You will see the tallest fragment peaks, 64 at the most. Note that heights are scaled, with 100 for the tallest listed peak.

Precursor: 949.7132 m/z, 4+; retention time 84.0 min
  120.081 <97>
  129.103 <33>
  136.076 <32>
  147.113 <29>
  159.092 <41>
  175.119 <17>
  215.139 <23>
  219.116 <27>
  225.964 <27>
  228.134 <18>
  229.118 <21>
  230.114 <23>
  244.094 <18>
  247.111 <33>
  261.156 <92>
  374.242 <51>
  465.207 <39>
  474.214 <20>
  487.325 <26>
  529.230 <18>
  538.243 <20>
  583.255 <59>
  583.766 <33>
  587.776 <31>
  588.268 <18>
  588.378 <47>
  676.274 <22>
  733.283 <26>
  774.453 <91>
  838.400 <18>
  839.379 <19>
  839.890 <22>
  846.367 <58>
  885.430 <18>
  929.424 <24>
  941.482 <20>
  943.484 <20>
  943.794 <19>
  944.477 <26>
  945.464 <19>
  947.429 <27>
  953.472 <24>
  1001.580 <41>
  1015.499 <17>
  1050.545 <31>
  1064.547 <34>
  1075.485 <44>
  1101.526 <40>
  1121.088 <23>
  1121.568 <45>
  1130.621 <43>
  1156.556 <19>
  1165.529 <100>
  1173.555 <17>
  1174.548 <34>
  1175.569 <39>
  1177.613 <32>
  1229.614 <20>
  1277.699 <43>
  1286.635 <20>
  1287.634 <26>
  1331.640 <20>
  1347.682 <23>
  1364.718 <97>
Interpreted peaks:
147.113  y1
261.156  y2
374.242  y3
487.325  y4
588.378  y5
774.453  y6
1001.580  y8
1130.621  y9
1277.699  y10
1364.718  y11
247.111  b2
676.274  b6
733.283  b7
846.367  b8
947.429  b9
1075.485  b10
1174.548  b11
1287.634  b12
129.103  y1-H2O
1347.682  y11-NH3
219.116  a2
945.464  parent-NH3^4
215.139  LT internal
228.134  QV internal
229.118  VE internal
230.114  TQ internal
244.094  DQ internal
120.081  F immonium
159.092  W immonium
Proposed peptides:
1. M[Oxidation]VEGDQGLTQVLDQM[Oxidation]GVQGGENISFENLWTLINK, 0.99
Modified residues: oxidation on M1 and oxidation on M15 | Molecular formula: C163H259N43O57S2 | Calculated monoisotopic mass: 3794.8131 Da | Mass error: +2.8 ppm | Intensity explained: 54% | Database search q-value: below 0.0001 | Precursor neutral mass: 3794.824 Da

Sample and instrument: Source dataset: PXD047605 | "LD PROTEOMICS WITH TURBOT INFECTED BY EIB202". The origin of the sample is Scophthalmus maximus. Experimental condition: material: liver lipid droplets; time: 48 hours post-injection; treatment: PBS injection (control). Peptides were produced with trypsin as the protease. Mass spectrometer Q Exactive HF, fragmentation HCD.